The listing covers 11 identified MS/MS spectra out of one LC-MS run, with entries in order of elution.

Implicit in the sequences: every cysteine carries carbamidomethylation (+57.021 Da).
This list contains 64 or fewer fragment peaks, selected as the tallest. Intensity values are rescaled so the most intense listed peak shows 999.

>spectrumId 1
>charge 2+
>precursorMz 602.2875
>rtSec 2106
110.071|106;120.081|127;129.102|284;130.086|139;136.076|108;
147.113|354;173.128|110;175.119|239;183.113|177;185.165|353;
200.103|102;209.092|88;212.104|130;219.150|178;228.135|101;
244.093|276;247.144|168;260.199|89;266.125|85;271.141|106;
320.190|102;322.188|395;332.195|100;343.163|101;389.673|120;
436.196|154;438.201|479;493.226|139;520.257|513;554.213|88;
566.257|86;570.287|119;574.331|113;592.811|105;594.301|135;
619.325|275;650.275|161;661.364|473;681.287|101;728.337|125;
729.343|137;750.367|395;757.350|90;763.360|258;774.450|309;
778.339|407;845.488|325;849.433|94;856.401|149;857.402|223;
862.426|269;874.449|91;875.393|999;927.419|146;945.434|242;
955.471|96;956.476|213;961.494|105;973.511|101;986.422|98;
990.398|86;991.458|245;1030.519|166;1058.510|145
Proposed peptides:
#1 VTQPPDEDFR (very strong, 99%)
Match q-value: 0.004
Residues the ladder does not order: V1-Q3, E7-D8
Identified fragments:
120.081: immonium F
173.128: a2
175.119: y1
183.113: b2-H2O
322.188: y2
389.673: y6^2+
438.201: y7^2+
493.226: y8-H2O^2+
554.213: int PPDED
566.257: y4
681.287: y5
778.339: y6
875.393: y7
986.422: y8-NH3

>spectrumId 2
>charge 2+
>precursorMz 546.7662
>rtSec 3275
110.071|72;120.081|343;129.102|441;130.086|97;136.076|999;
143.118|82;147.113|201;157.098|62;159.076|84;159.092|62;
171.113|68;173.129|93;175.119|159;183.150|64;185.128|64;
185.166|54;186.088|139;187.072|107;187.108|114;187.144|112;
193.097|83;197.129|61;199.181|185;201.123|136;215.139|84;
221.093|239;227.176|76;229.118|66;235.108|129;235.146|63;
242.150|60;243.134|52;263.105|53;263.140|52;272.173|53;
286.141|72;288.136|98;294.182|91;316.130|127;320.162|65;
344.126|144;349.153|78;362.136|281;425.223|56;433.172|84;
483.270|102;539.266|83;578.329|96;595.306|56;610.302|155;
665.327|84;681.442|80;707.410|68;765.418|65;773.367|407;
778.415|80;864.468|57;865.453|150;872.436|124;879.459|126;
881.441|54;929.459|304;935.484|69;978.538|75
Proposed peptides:
#1 YGVYANMFK (very strong, 99%)
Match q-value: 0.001
Residues the ladder does not order: none
Identified fragments:
120.081: immonium F
129.102: y1-H2O
130.086: y1-NH3
136.076: immonium Y
147.113: y1
193.097: a2
221.093: b2
294.182: y2
320.162: b3
349.153: int YAN
425.223: y3
539.266: y4
610.302: y5
773.367: y6
872.436: y7
929.459: y8

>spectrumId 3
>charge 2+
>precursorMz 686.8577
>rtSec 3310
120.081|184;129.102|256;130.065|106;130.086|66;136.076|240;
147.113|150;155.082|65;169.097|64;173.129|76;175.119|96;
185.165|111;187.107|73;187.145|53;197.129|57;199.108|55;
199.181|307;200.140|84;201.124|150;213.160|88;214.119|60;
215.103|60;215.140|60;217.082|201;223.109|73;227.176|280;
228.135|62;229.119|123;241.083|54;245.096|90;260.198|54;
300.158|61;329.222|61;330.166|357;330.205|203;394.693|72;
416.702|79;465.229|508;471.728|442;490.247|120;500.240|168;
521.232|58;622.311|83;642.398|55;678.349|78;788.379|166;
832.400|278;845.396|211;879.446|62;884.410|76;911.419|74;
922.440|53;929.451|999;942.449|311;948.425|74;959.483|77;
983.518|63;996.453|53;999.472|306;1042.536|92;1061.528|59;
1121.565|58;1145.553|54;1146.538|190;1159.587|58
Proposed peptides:
#1 LLFGPGPSNPSMR (very strong, 99%)
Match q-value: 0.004
Residues the ladder does not order: P7-N9, P10-M12
Identified fragments:
120.081: immonium F
175.119: y1
199.181: a2
227.176: b2
394.693: y7^2+
471.728: y9^2+
490.247: y4
500.240: y10^2+
678.349: precursor-NH3^2+
788.379: y7
845.396: y8
942.449: y9
999.472: y10
1146.538: y11

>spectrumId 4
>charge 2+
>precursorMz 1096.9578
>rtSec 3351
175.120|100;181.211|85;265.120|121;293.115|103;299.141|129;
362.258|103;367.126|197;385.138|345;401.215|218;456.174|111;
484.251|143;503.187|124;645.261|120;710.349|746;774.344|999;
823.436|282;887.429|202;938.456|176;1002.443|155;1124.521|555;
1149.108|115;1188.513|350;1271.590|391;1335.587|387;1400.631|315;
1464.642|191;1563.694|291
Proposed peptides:
#1 EDGTYYEFGEDIPEM[+15.9949]PER (strong, 90%)
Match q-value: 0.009
Residues the ladder does not order: E1-Y6, G9-E10, P13-M15, P16-E17
Identified fragments:
175.120: y1
265.120: int TY
293.115: int YE
385.138: b4-H2O
401.215: y3
456.174: int YYE
484.251: y4-CH4SO
710.349: y6-CH4SO
774.344: y6
887.429: y7
938.456: y8-CH4SO
1002.443: y8
1124.521: y10-CH4SO
1188.513: y10
1271.590: y11-CH4SO
1335.587: y11
1400.631: y12-CH4SO
1464.642: y12
1563.694: y13-CH4SO

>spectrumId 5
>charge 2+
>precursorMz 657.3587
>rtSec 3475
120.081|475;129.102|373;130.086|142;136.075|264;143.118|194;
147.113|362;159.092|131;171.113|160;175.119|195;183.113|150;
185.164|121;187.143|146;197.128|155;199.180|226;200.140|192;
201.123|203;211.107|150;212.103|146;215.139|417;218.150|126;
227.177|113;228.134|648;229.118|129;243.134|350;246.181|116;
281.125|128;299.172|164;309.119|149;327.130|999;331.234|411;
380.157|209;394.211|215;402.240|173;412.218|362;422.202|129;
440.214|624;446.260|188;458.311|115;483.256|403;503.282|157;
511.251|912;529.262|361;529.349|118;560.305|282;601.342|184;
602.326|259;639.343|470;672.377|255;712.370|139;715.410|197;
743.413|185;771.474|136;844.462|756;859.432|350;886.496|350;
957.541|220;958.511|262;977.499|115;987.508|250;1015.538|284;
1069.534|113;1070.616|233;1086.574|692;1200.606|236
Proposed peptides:
#1 INAEDELALGLR (very strong, 99%)
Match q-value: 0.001
Residues the ladder does not order: E6-L7, L9-L11
Identified fragments:
175.119: y1
200.140: a2
211.107: b2-NH3
228.134: b2
299.172: b3
458.311: y4
529.349: y5
771.474: y7
886.496: y8
1015.538: y9
1069.534: y10-NH3
1086.574: y10
1200.606: y11

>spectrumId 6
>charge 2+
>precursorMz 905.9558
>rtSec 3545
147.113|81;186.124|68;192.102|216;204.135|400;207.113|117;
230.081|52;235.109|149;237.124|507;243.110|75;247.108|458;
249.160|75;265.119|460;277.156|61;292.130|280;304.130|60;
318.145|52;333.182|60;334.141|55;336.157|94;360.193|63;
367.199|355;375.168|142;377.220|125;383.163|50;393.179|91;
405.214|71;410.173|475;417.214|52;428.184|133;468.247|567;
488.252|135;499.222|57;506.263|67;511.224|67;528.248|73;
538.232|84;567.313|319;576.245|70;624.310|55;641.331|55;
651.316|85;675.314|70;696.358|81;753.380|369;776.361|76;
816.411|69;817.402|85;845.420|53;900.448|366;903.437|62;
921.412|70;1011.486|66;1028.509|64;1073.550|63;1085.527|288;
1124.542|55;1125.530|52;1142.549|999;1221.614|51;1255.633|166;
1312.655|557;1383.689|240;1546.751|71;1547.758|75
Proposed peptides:
#1 YTYAGLGGKFGEVTYGK (very strong, 99%)
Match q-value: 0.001
Residues the ladder does not order: Y1-T2, G5-K9
Identified fragments:
147.113: y1
186.124: y2-H2O
204.135: y2
207.113: int YA-CO
235.109: int YA
237.124: a2
247.108: b2-H2O
265.119: b2
292.130: int YAG
318.145: int TYA-H2O
334.141: int FGE
336.157: int TYA
367.199: y3
393.179: int TYAG
405.214: int YAGL
410.173: b3-H2O
428.184: b3
468.247: y4
499.222: b4
506.263: y9-NH3^2+
538.232: b5-H2O
567.313: y5
651.316: b6-H2O
696.358: y6
753.380: y7
900.448: y8

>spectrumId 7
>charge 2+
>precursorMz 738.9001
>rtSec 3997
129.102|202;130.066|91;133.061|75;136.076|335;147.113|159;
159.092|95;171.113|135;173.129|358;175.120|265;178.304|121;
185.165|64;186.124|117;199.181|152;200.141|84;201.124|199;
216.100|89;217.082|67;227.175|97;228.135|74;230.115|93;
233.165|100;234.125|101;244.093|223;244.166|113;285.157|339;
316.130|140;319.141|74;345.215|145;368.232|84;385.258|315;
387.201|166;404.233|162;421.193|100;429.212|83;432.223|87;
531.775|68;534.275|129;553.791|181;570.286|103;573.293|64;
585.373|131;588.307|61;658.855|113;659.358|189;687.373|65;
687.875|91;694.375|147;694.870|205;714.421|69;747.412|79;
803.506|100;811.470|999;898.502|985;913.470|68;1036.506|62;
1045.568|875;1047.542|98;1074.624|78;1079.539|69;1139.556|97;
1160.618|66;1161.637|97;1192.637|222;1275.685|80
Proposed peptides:
#1 LGNFFSPETVPLR (very strong, 99%)
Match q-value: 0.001
Residues the ladder does not order: L1-G2, T9-V10, P11-L12
Identified fragments:
171.113: b2
173.129: int TV-CO
175.120: y1
201.124: int TV
285.157: b3
319.141: int GNF
368.232: y3-NH3
385.258: y3
404.233: a4
432.223: b4
585.373: y5
588.307: y10-NH3^2+
714.421: y6
811.470: y7
898.502: y8
1045.568: y9
1192.637: y10

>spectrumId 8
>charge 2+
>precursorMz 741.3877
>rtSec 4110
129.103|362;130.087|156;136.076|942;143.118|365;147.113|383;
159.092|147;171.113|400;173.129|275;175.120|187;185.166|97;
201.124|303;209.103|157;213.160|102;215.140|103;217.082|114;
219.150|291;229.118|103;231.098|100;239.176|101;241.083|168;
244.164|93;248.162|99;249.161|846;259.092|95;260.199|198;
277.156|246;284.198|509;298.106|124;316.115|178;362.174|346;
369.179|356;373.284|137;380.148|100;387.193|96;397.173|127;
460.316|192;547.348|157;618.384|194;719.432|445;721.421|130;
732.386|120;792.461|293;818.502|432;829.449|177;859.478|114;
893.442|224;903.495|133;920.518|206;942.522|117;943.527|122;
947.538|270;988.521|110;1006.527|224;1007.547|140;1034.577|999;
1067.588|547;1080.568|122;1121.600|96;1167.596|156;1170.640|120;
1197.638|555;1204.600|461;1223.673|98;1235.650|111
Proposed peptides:
#1 EEGVFQAFNIVTK (very strong, 99%)
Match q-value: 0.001
Residues the ladder does not order: F8-N9, I10-V11
Identified fragments:
129.103: y1-H2O
130.087: y1-NH3
147.113: y1
231.098: a2
241.083: b2-H2O
248.162: y2
259.092: b2
298.106: b3-H2O
316.115: b3
397.173: b4-H2O
460.316: y4
721.421: y6
732.386: precursor-H2O^2+
792.461: y7
903.495: y8-NH3
920.518: y8
1067.588: y9
1223.673: y11

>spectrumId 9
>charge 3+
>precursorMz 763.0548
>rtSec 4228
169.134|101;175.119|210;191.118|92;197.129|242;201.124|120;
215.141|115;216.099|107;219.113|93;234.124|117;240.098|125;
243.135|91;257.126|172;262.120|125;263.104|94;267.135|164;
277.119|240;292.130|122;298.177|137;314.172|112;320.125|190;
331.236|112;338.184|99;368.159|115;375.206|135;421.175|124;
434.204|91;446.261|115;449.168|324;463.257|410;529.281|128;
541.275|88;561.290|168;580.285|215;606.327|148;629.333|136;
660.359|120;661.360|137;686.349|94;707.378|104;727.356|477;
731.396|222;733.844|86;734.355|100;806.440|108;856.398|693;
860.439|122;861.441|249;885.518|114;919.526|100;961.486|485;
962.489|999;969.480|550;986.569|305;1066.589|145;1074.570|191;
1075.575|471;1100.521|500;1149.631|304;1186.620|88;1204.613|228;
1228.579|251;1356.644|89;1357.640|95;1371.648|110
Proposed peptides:
#1 FANTLVGVQQEMLEFNQYR (strong, 90%)
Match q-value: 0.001
Residues the ladder does not order: F1-A2, N3-T4, L5-E11, N16-Q17
Identified fragments:
175.119: y1
191.118: a2
219.113: b2
338.184: y2
434.204: b4
529.281: b5-H2O
580.285: y4
629.333: b6-NH3
686.349: b7-NH3
727.356: y5
856.398: y6
969.480: y7
1100.521: y8

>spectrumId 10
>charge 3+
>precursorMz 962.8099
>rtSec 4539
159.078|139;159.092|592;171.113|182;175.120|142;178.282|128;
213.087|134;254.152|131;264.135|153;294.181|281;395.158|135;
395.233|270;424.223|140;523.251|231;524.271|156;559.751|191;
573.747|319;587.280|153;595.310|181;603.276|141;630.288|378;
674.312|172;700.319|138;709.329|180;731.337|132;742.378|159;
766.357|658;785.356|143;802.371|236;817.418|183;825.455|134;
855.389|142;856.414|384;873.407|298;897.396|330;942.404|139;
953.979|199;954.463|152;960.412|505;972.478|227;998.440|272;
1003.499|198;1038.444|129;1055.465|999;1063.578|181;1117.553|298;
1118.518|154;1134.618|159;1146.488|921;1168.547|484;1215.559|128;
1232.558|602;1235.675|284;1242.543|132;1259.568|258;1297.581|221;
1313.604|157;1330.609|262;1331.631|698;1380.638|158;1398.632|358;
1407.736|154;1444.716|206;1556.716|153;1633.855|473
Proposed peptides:
#1 QAPDFTAAAVLGNGEIVDNFNFAEFTK (very strong, 98%)
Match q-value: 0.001
Residues the ladder does not order: Q1-A7, L11-E15, D18-N19, F25-K27
Identified fragments:
395.158: b4-NH3
395.233: y3
524.271: y4
595.310: y5
603.276: int PDFTAA
731.337: b7
742.378: y6
785.356: b8-NH3
802.371: b8
855.389: b9-H2O
856.414: y7
873.407: b9
954.463: b10-H2O
972.478: b10
1003.499: y8
1232.558: y10
1313.604: y11-H2O
1331.631: y11
1444.716: y12
1556.716: y13-NH3

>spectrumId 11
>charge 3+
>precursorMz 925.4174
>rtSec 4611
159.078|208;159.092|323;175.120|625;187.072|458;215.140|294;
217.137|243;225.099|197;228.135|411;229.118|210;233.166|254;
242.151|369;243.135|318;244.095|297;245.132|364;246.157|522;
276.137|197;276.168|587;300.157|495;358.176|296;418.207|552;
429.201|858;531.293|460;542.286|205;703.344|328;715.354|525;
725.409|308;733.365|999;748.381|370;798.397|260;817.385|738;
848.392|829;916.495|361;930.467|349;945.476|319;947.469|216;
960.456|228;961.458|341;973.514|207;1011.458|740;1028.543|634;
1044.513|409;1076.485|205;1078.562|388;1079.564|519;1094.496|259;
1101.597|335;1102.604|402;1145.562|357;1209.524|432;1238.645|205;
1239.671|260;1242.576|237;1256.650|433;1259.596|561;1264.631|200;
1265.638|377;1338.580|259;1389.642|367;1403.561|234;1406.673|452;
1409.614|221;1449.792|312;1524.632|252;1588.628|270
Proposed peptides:
#1 DALELQQFIQDSEDMYDW[+15.9949]LNER (very strong, 99%)
Residues the ladder does not order: D1-A2, I9-Q10, D11-M15, N20-E21
Identified fragments:
159.078: a2
159.092: immonium W
175.120: y1
187.072: b2
300.157: b3
418.207: y3
429.201: b4
531.293: y4
542.286: b5
715.354: y5-H2O
733.365: y5
798.397: b7
848.392: y6
945.476: b8
1011.458: y7
1588.628: y12

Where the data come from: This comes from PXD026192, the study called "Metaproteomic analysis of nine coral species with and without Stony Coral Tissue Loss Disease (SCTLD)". Conditions of this sample: organism: Diploria labyrinthiformis; material: coral nubbin (tissue with skeleton). The proteins were cleaved with trypsin. Source instrument: Orbitrap Fusion Lumos.